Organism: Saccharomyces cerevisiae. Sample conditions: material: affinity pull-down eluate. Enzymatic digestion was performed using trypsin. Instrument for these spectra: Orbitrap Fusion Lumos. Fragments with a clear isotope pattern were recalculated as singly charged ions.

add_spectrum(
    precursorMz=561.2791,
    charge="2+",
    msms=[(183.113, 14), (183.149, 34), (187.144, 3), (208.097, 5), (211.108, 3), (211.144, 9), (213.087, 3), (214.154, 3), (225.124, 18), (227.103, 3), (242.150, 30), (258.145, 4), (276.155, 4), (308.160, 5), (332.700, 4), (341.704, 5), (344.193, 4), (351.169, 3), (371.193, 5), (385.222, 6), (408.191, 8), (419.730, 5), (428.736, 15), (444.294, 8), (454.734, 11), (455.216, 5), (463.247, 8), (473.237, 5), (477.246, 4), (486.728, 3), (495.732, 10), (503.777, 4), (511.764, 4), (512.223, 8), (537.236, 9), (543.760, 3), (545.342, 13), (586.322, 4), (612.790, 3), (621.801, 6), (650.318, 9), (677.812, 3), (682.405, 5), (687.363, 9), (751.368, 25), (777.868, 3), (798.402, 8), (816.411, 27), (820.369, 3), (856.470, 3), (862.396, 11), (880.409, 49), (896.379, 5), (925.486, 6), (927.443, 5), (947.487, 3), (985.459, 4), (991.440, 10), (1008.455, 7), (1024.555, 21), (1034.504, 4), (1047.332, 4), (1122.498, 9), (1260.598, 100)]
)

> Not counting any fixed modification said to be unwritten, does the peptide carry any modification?
Yes, it bears oxidation on M8.

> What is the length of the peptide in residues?
9 residues in total.

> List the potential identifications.
LQETLENM[Oxidation]K
Estimated probability: 0.99

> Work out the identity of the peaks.
214.15 a2; 225.12 b2-17; 242.15 b2; 344.19 y3-64; 371.19 b3; 408.19 y3; 455.22 b4-17; 473.24 y4-64; 495.73 y8-18^2+; 537.24 y4; 586.32 y5-64; 650.32 y5; 751.37 y6; 816.41 y7-64; 862.40 y7-18; 880.41 y7; 991.44 y8-17

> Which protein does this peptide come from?
Myosin-2 (MYO2, P19524), residues 981 to 989.